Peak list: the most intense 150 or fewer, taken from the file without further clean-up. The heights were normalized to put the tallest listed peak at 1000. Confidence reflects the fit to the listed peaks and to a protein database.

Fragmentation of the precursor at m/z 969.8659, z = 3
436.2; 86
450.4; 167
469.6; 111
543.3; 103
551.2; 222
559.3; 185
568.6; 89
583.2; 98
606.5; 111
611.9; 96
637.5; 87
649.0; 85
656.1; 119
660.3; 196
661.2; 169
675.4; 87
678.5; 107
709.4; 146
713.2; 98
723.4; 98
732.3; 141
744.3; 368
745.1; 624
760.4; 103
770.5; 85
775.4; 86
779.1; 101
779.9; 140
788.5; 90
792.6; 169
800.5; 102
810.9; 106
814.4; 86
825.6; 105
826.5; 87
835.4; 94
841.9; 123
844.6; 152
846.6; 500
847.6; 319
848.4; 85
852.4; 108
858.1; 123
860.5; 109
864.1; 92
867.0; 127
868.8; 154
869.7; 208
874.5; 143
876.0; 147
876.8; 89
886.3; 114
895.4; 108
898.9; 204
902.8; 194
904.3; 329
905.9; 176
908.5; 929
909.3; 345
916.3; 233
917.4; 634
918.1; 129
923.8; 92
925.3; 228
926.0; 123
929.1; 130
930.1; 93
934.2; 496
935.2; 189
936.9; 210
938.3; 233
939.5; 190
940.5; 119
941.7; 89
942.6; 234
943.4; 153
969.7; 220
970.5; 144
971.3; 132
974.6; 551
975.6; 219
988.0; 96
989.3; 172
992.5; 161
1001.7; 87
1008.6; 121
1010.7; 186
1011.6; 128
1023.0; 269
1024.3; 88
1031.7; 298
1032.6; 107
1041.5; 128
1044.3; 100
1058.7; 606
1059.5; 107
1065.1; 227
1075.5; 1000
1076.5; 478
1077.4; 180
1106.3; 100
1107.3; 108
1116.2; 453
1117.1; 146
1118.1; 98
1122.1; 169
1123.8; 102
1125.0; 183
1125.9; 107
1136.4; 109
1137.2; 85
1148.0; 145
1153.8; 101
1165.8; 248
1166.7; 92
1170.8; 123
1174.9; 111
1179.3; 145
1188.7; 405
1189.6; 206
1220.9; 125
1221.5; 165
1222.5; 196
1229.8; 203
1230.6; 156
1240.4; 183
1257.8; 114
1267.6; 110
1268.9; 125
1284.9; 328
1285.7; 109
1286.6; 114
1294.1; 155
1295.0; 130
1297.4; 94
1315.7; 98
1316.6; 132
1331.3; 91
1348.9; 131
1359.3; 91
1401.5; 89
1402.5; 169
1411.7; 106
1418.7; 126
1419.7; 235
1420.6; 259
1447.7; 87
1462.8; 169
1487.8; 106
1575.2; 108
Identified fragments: y11 at 1075.5 | y9 or b16^2+ at 917.4 | y20^2+ at 1058.7 | y10 at 974.6 | y8 at 846.6 | y11 iso1 at 1076.5 | y21^2+ at 1116.2 | y12 at 1188.7 | y8 iso1 at 847.6 | b19^2+ at 1031.7 | y22^2+ at 1165.8 | y10 iso1 at 975.6 | y12 iso1 at 1189.6 | y23^2+ at 1229.8 | y6 at 660.3 | y5 at 559.3 | b13 at 1462.8 | b4 at 450.4 | b9 at 992.5 | y15^2+ at 779.9 | y13 at 1316.6 | b15^2+ at 860.5
Sequence: ALHQQVDSLTKQIEKLTGASVTPISSR [99%]
PTMs: none
Calculated monoisotopic mass: 2906.5825 Da
Share of listed intensity explained: 28%
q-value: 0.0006
Source protein: Polyhydroxyalkanoate granule-associated protein GA2 (PP_5007, Q88D21)
Observed mass: 2906.576 Da

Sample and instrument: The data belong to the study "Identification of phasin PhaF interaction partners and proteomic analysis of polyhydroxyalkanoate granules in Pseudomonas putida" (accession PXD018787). Material from Pseudomonas putida KT2440 was analysed. Sample details: strain: KT2440; material: soluble cell lysate, Ni-Sepharose eluate; treatment: His6-PhaF bait pull-down; medium: M63 nitrogen-limited minimal medium with 15 mM sodium octanoate; time: 24 hours; extract: Ni-Sepharose affinity elution. Digest: trypsin. The instrument was LTQ Orbitrap Velos, and the fragmentation method was CID. Fragment m/z values are accurate only to about 0.5.